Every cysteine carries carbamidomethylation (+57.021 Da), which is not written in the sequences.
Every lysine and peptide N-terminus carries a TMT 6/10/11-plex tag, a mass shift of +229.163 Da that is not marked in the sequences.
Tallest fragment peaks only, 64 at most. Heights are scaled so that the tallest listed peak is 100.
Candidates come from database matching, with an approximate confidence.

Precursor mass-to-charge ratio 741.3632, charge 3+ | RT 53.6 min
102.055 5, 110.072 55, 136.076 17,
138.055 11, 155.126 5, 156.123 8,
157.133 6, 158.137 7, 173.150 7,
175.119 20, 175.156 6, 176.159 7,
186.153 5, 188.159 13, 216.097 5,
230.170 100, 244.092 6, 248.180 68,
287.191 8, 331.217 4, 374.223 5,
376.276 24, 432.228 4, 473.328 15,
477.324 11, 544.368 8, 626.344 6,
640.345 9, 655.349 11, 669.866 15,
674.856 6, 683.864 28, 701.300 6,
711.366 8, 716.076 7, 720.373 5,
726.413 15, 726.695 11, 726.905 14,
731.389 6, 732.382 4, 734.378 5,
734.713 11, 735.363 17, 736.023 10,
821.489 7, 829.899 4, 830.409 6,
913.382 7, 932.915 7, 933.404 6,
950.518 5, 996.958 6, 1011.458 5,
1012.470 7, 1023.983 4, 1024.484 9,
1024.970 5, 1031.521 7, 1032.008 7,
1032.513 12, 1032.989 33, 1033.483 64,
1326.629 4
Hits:
  GSYSCEVTHEGSTVTK plus a sodium ion in place of a proton (+21.982 Da), site not determined [40%]
  none of these [60%]
Ions assigned: 376.276: y1; 477.324: y2; 821.489: y6; 655.349: y10^2; 287.191: b1; 374.223: b2; 913.382: b6; 1012.470: b7; 701.300: b10^2; 711.366: y11-17^2; 735.363: parent-18^3; 102.055: immonium E; 110.072: immonium H; 136.076: immonium Y; 230.170: whole tag

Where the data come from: Material from Bos taurus was analysed. BCA protein assay; 35 µg protein reduced (DTT), alkylated (IAA), acetone-precipitated, trypsin-digested; TMT sixplex labelling with pooled internal standard; DDA LC-MS/MS on Q Exactive. Sample details: material: serum. The proteins underwent trypsin digestion. MS used: Q Exactive.